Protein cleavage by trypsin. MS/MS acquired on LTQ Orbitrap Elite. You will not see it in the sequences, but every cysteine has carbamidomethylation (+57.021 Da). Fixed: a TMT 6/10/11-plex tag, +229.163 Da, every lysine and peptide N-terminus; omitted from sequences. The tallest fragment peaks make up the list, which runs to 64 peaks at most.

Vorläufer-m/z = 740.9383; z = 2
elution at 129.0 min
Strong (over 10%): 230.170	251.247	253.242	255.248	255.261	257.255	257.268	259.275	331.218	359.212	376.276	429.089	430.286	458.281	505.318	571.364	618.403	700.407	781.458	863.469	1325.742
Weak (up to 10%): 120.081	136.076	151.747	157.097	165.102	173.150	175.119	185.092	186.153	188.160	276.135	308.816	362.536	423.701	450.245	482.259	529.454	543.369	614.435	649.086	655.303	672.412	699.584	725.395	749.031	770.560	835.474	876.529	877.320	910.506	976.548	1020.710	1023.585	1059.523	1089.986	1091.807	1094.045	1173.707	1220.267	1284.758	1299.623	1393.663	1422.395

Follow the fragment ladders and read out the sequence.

For the precursor at m/z 740.9383 in charge state 2+, the neutral mass is 1479.862 Da.

Here is the y series, read from the C-terminus and starting from water plus a proton (19.018):
y1 376.276: +357.258 = K(+229.16)
y2 505.318: +129.042 = E
y3 618.403: +113.085 = L/I
y4 781.458: +163.055 = Y
y5 910.506: +129.048 = E
y6 1023.585: +113.079 = L/I
From: last y ion; to: whole peptide (MH+); difference: 457.28 = a gap, perhaps D + L/I, or E + V, after taking off the terminal +229.16

Start at 1.007 (a proton) and follow the b series from the N-terminus:
b1 359.212: +358.205 = E with the terminal +229.16
b2 458.281: +99.069 = V
b3 571.364: +113.083 = L/I
b4 700.407: +129.043 = E
b5 863.469: +163.062 = Y
b6 976.548: +113.079 = L/I
Subtracting water and the last b ion from MH+: 486.31 = a gap, perhaps E + K(+229.16)

Calculated mass 1479.859 Da; matched peptide EVIEYLEK. The masses do not tell L from I, so that choice is not read from the ladders.

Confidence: 99%
Identified fragments: imm(Y) at 136.076; intact tag at 230.170; a_1+ at 331.218; b_1+ at 359.212; y_1+ at 376.276; a_2+ at 430.286; b_2+ at 458.281; y_2+ at 505.318; a_3+ at 543.369; b_3+ at 571.364; y_3+ at 618.403; a_4+ at 672.412; b_4+ at 700.407; y_4+ at 781.458; a_5+ at 835.474; b_5+ at 863.469; y_5+ at 910.506; b_6+ at 976.548; y_6+ at 1023.585